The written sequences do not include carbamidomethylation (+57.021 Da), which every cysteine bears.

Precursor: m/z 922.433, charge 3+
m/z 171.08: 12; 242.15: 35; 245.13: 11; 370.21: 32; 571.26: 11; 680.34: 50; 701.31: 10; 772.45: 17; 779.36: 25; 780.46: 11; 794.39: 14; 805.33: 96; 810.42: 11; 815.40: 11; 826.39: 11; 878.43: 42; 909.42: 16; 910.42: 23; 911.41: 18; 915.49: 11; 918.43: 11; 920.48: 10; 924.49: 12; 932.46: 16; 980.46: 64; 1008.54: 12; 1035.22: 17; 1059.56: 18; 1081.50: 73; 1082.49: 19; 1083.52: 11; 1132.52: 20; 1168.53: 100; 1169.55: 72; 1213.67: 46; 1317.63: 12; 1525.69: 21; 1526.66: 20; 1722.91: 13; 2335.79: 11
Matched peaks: y6 = 794.39, y7 +D = 909.42, y8 +A = 980.46, y9 +T = 1081.50, y10 +S = 1168.53, y13 +EDI = 1525.69, b2 +IQ = 242.15, b3 +Q = 370.21, b5 +YF = 680.34
First choice: IQQYFPSNYVEDISTADFEELEK (prob. 90%)
Calculated monoisotopic mass: 2764.2756 Da
Cleavages seen: 9 of 22
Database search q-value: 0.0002
Protein: 1-phosphatidylinositol 4,5-bisphosphate phosphodiesterase gamma-2 (PLCG2, P16885)
Species: Homo sapiens
Precursor neutral mass: 2764.277 Da
Order taken from the database: I1-Q2, Y4-F5, P6-V10, E11-I13, F18-K23

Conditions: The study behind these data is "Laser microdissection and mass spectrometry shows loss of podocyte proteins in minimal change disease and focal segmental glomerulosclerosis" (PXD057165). The material is from Homo sapiens. Conditions of this sample: material: kidney glomeruli (laser-microdissected, FFPE biopsy); clinical group: minimal change disease. Protease used: trypsin. MS used: Q Exactive.